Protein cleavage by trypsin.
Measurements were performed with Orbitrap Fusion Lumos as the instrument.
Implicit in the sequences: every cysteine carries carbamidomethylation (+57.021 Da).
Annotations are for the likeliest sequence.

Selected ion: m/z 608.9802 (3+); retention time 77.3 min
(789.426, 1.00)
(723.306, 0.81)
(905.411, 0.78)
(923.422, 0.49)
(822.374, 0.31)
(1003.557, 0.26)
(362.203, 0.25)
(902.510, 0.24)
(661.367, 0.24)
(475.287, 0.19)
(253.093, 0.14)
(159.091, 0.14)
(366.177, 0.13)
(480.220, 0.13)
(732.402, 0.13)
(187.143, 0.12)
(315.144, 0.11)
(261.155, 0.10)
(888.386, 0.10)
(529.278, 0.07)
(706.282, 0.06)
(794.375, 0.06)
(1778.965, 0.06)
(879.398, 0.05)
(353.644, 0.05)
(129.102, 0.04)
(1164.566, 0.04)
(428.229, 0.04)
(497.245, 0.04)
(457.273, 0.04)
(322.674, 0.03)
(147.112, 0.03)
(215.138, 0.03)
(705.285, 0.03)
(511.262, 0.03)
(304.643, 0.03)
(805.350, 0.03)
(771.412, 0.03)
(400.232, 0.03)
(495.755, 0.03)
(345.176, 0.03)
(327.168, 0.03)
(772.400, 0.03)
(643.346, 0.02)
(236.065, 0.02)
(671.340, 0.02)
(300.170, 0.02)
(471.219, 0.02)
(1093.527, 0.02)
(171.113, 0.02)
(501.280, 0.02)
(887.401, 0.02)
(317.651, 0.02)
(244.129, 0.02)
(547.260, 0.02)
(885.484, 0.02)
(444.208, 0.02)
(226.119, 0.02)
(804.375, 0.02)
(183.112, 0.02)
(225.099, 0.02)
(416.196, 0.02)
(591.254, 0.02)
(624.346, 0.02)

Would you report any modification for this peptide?
Negative.

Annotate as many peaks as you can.
129.10 = y1-H2O; 147.11 = y1; 159.09 = W immonium; 171.11 = int(IG); 187.14 = int(TI-CO); 215.14 = int(TI); 225.10 = a2; 244.13 = y2-NH3; 253.09 = b2; 261.16 = y2; 300.17 = int(WL); 304.64 = b5++; 315.14 = int(GAW); 322.67 = y5-NH3++; 345.18 = y3-NH3; 353.64 = b6-NH3++; 362.20 = y3; 366.18 = b3; 428.23 = int(IGAW); 444.21 = int(QDVT); 457.27 = y4-H2O; 471.22 = int(LNQD); 475.29 = y4; 480.22 = b4; 591.25 = b5-NH3; 661.37 = y5; 706.28 = b6-NH3; 723.31 = b6; 732.40 = y6; 771.41 = y7-H2O; 772.40 = y7-NH3; 789.43 = y7; 794.38 = a7; 805.35 = b7-NH3; 822.37 = b7; 885.48 = y8-NH3; 902.51 = y8; 905.41 = b8-H2O; 923.42 = b8; 1003.56 = y9; 1093.53 = b10; 1164.57 = b11

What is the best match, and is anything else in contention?
DHLNQDVTIGAWLTNK
Confidence: confident